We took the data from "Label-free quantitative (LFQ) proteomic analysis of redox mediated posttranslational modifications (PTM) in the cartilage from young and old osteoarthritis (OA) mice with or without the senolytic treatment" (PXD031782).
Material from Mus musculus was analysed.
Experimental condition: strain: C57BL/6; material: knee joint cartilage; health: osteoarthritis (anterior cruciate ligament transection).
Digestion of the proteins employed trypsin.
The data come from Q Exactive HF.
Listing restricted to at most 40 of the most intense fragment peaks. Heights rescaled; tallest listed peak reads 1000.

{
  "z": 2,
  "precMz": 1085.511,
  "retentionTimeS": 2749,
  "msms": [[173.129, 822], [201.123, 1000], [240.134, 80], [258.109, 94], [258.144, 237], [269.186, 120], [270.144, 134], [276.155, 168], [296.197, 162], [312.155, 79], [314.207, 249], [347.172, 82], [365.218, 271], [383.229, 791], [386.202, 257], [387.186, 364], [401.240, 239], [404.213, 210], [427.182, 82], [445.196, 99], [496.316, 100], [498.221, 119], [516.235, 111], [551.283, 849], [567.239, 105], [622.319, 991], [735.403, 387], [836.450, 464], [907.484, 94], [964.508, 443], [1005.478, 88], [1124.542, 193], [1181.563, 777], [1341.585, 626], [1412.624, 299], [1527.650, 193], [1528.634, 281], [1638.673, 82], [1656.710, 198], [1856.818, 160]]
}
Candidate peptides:
1. SLISIEDAC[Carbamidomethyl]GC[Carbamidomethyl]GATLAFQEK, probability 0.99
Modifications: carbamidomethylation on C9 and carbamidomethylation on C11 | Monoisotopic mass: 2169.0082 Da | Explained intensity: 87% | Backbone bonds with an ion: 17 of 19 | Protein: Matrilin-3 (Matn3, O35701) | Protein's organism: Mus musculus | Precursor neutral mass: 2169.007 Da | Stretches of unproven order: S1-L2, E19-K20
Matched peaks:
- 173.129: a2+
- 201.123: b2+
- 258.109: QE internal
- 258.144: y2-H2O+
- 276.155: y2+
- 296.197: b3-H2O+
- 314.207: b3+
- 347.172: AFQ internal
- 383.229: b4-H2O+
- 386.202: y3-H2O+
- 387.186: y3-NH3+
- 401.240: b4+
- 404.213: y3+
- 496.316: b5-H2O+
- 551.283: y4+
- 622.319: y5+
- 735.403: y6+
- 836.450: y7+
- 907.484: y8+
- 964.508: y9+
- 1124.542: y10+
- 1181.563: y11+
- 1341.585: y12+
- 1412.624: y13+
- 1527.650: y14+
- 1638.673: y15-H2O+
- 1656.710: y15+
- 1856.818: y17+